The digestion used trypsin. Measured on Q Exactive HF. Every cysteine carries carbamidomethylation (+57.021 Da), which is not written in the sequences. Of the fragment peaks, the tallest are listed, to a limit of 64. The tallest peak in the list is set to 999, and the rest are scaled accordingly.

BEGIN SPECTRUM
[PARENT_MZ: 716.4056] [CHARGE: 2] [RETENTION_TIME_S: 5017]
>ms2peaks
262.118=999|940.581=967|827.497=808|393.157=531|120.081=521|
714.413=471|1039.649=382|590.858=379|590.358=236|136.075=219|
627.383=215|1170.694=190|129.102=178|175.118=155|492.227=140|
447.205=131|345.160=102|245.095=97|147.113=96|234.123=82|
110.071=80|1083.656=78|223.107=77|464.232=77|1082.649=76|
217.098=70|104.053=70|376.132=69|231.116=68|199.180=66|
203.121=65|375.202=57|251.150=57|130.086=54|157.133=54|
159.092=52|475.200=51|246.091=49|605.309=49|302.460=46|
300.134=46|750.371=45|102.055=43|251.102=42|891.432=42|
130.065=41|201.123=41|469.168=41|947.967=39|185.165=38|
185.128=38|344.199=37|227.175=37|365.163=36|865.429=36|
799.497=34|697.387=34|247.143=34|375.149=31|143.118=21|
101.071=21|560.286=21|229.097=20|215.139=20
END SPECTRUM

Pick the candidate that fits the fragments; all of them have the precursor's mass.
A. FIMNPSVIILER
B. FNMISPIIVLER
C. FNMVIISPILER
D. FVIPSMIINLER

Select C (FNMVIISPILER). b and y ions that find a matching peak: 1 for A, 5 for B, 11 for C and 2 for D.

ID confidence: 0.99
Interpreted peaks:
Imm-E 102.055
Imm-M 104.053
Imm-F 120.081
y1 175.118
internal II-CO 199.180
internal IS 201.123
internal MV-CO 203.121
internal II 227.175
internal MV 231.116
a2 234.123
b2-NH3 245.095
internal NM 246.091
b2 262.118
internal MVI 344.199
internal NMV 345.160
a3 365.163
b3-H2O 375.149
b3-NH3 376.132
b3 393.157
a4 464.232
b4-NH3 475.200
b4 492.227
b5 605.309
y5 627.383
y6-NH3 697.387
y6 714.413
y7 827.497
y8 940.581
y9 1039.649
y10 1170.694